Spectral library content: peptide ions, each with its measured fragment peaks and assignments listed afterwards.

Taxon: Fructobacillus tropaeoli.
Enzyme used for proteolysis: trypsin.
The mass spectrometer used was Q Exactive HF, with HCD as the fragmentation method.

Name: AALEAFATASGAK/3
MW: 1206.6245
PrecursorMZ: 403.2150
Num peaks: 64
56.050 5
60.045 2 Imm-S
70.066 4
72.082 5
74.061 28 y1(2+)
84.045 5 Imm-E-H2O
84.081 16 Imm-K-NH3
86.097 95 Imm-L/I
88.040 2
101.071 3
102.055 6 Imm-E
115.087 38 a2
120.081 100 Imm-F
127.087 3
129.102 20 y1-H2O
130.086 9 y1-NH3
136.075 4
143.081 23 b2
145.061 3 internal-SG
145.097 14
147.113 20 y1
155.081 5
157.133 13 internal-AL-CO
173.092 15 y4-NH3(2+)
175.119 3
185.128 9 internal-AL
191.117 9 internal-AF-CO
198.087 4 internal-ASG-H2O
200.139 4 y2-H2O
201.086 5 internal-EA
211.144 3
214.118 3
215.139 15 internal-LE-CO
216.097 4 internal-ASG
218.150 9 y2
219.113 8 internal-AF
226.117 3
243.134 18 internal-LE
245.129 3
256.165 6 b3
272.123 4
275.170 15 y3
279.132 3
290.149 5 internal-AFA
299.132 2
303.726 6
314.170 13 internal-ALE
325.150 2
330.144 4
343.161 4
362.203 32 y4
370.170 3
385.206 9 b4
401.180 3
411.222 4
415.233 3 y5-H2O
433.240 25 y5
456.242 7 b5
516.275 3 y6-H2O
534.287 23 y6
587.316 9 y7-H2O
588.311 3
605.325 11 y7
734.377 3 y8-H2O
Reliability: 99%

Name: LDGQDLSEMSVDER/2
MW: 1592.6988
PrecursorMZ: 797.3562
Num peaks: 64
60.410 6
75.056 9
79.688 6
80.712 6
81.771 7
84.045 7 Imm-E-H2O
86.097 100 Imm-L/I
89.060 80
101.071 22 Imm-Q
131.082 13
133.086 51
136.076 25
144.814 6
147.113 6
158.093 6 y1-NH3
159.076 27
169.061 6
172.073 6
173.055 10
175.118 38 y1
177.111 14
183.112 15
186.088 25
187.695 6
190.081 10
201.123 25 a2
207.112 19
229.118 53 b2
230.113 28
235.107 13
284.087 18
285.156 11
286.139 9 b3
301.113 42 internal-DGQ
303.165 21
303.711 13
303.753 23
304.161 89 y2
305.171 5
306.143 8
333.178 7
350.132 11
371.226 13
377.177 6
386.202 10
397.166 6
398.129 9
399.118 9
416.141 25 internal-DGQD
419.189 20 y3
466.193 9
470.306 8
483.215 6
501.230 7 y4-NH3
511.210 12 b5-H2O
512.194 7 b5-NH3
529.225 8 b5
589.842 6
605.286 24 y5
609.477 6
645.357 13
713.220 13
736.328 11 y6
952.402 11 y8
Reliability: 99%

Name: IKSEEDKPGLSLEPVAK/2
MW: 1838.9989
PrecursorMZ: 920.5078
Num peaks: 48
50.105 2
54.482 2
61.744 3
70.066 9 Imm-P
76.448 3
76.965 2
84.081 26 Imm-K-NH3
86.097 16 Imm-L/I
94.863 2
115.264 2
129.102 100 y1-H2O
130.086 5 y1-NH3
147.113 10 y1
169.133 8 internal-PV-CO
173.127 3
197.128 10 internal-PV
197.164 3
197.901 2
200.140 6 y2-H2O
217.082 7 internal-SE
218.150 38 y2
226.119 4
242.186 13 b2
244.130 8 internal-DK
254.260 2
268.167 10 internal-PGL
280.166 3
303.747 13
317.218 4 y3
329.218 4 b3
346.124 5 internal-SEE
373.174 6 internal-EDK
396.263 4 y4-H2O
400.474 2
412.960 3
414.271 78 y4
458.258 3 b4
461.152 5 internal-SEED
502.218 3 internal-EEDK
543.314 4 y5
587.305 3 b5
597.328 4 internal-PGLSLE
702.331 7 b6
714.425 4
830.423 4 b7
1261.300 3
1309.723 3
1747.829 3
Reliability: 99%

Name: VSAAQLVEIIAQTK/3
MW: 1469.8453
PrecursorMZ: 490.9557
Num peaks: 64
55.055 8
69.071 4
72.081 100 Imm-V
84.045 11 Imm-E-H2O
84.081 2 Imm-K-NH3
86.097 87 Imm-L/I
101.071 9 Imm-Q
102.055 10 Imm-E
129.102 4 y1-H2O
143.082 2 internal-AA
147.113 3 y1
159.076 3 internal-SA
159.113 5 a2
169.098 2 b2-H2O
185.129 2 internal-IA
185.166 2
187.108 4 b2
197.128 3
199.181 4 internal-II-CO
200.103 8 internal-AQ
201.124 2 internal-VE-CO
212.104 2 internal-QT-H2O
215.141 4 internal-EI-CO
227.176 2 internal-II
229.118 4 internal-VE
230.113 4 internal-QT
230.151 2 a3
240.134 5 b3-H2O
242.151 2 internal-QL
243.133 3 internal-EI
248.160 10 y2
258.146 2 b3
271.140 5 internal-AAQ
301.152 2 internal-AQT
303.725 3
313.187 5 internal-AQL
324.194 2
329.182 4 b4
338.208 3 internal-EII-H2O
340.161 3
346.211 2
356.220 2 internal-EII
358.165 4
358.215 4
359.192 6 y3-NH3
376.219 5 y3
384.226 2 internal-AAQL
412.224 2
429.243 3 y4-H2O
439.236 2
440.218 2 b5-NH3
447.256 24 y4
453.245 5
454.237 2
457.241 8 b5
471.257 5
525.310 2
542.331 3 y5-H2O
552.315 3 b6-H2O
553.309 2
560.338 14 y5
570.324 7 b6
673.425 6 y6
802.465 3 y7
Reliability: 99%

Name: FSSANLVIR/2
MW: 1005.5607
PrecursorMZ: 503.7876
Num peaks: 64
55.055 2
60.045 3 Imm-S
70.066 24
72.081 20 Imm-V
74.061 4
84.045 4
84.081 6
86.097 32 Imm-L/I
87.056 3 Imm-N
102.055 2
110.071 5
120.081 100 Imm-F
120.089 2
129.103 6
130.086 6
131.081 4 internal-SA-CO
132.102 2
136.076 6
141.067 4 internal-SA-H2O
145.097 4
147.113 8
149.045 2
157.134 2
159.076 5 internal-SA
162.091 11
167.055 4
173.092 14
173.128 8
175.119 12 y1
185.128 2
187.071 2
189.102 2
200.139 2
201.123 11
203.139 3
204.134 3
207.113 27 a2
217.097 6 b2-H2O
227.102 4
233.127 5
235.107 8 b2
255.107 2
271.175 2 y2-NH3
284.160 9
286.119 3
288.203 5 y2
299.060 5
302.171 6
303.716 3
303.758 2
304.130 5 b3-H2O
304.187 3
327.202 3 internal-NLV
355.197 8
373.209 6
386.204 2 internal-SANL
387.271 10 y3
486.288 3
500.356 6 y4
597.370 2 y5-NH3
614.395 9 y5
685.431 5 y6
772.467 11 y7
859.491 3 y8
Reliability: 99%